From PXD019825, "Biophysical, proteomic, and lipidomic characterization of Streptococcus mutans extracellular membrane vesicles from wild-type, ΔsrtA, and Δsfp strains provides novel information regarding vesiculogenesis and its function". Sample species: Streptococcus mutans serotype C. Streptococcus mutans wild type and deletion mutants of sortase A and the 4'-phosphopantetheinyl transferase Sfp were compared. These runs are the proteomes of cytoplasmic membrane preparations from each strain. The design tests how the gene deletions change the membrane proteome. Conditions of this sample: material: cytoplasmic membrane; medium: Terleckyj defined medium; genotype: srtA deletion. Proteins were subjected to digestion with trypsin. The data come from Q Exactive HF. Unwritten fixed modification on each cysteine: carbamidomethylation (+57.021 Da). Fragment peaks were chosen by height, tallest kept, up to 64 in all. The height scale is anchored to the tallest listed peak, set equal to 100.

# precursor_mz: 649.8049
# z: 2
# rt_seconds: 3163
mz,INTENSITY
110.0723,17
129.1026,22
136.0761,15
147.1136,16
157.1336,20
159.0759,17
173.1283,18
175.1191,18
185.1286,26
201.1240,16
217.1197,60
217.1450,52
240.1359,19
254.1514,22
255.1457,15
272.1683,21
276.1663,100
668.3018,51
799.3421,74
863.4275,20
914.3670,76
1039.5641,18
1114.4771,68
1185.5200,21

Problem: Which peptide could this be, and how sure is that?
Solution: IASLDMGYGDTR
Chance of being right: 99%

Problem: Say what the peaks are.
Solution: {"175.1191": "y1+", "276.1663": "y2+", "668.3018": "y6+", "799.3421": "y7+", "914.3670": "y8+", "1114.4771": "y10+", "1185.5200": "y11+", "185.1286": "b2+", "254.1514": "b3-H2O+", "157.1336": "a2+", "159.0759": "internal AS", "173.1283": "internal SL-CO", "201.1240": "internal SL", "136.0761": "imm(Y)"}

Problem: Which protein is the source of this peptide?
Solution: Aldo/keto reductase (IGS65_004610, A0AAX1K4W1), residues 258 to 269.

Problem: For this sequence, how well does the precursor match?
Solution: Calc. m/z 649.8059, error -1.5 ppm.

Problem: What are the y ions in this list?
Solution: y1, y2, y6, y7, y8, y10 and y11.

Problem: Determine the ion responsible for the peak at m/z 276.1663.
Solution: m/z 276.1663 is labelled y2+, which refers to the last 2 residues (TR), charge 1+.